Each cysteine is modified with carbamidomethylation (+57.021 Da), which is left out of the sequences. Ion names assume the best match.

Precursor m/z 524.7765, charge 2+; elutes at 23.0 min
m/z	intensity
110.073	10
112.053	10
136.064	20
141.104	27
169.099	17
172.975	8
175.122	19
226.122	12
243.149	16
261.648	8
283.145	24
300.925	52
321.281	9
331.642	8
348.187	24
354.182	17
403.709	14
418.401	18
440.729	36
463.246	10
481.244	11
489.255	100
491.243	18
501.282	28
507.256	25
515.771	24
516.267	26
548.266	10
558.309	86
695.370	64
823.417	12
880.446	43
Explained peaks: 110.073 = immonium H, 141.104 = a2, 169.099 = b2, 175.122 = y1, 226.122 = b3, 283.145 = int(PGQ), 348.187 = y6++, 354.182 = b4, 403.709 = y7-NH3++, 440.729 = y8++, 463.246 = a5, 489.255 = y9++, 491.243 = b5, 501.282 = y4, 515.771 = parent-H2O++, 516.267 = parent-NH3++, 548.266 = b6, 558.309 = y5, 695.370 = y6, 880.446 = y8
Top candidate: APGQHGPTQR, high
Molecular formula: C43H69N17O14
Precursor error: +16.6 ppm
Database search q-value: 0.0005
Source protein: Small ribosomal subunit protein uS4 (rpsD, A0A1D2KMZ7)
Location: 32-41
Species: Brochothrix thermosphacta
Measured neutral mass: 1047.538 Da
Specificity: one end was not made by the enzyme
Order not shown by the fragments: P7-Q9

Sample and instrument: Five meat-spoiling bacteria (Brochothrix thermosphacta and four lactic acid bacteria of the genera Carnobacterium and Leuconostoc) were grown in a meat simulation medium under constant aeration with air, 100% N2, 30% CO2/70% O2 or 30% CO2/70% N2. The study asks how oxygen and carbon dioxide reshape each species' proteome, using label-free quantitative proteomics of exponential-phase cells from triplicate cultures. The sample: material: bacterial cells; medium: meat simulation medium; time: exponential growth phase. The digestion used trypsin. Run on Q Exactive HF-X, fragmented with HCD.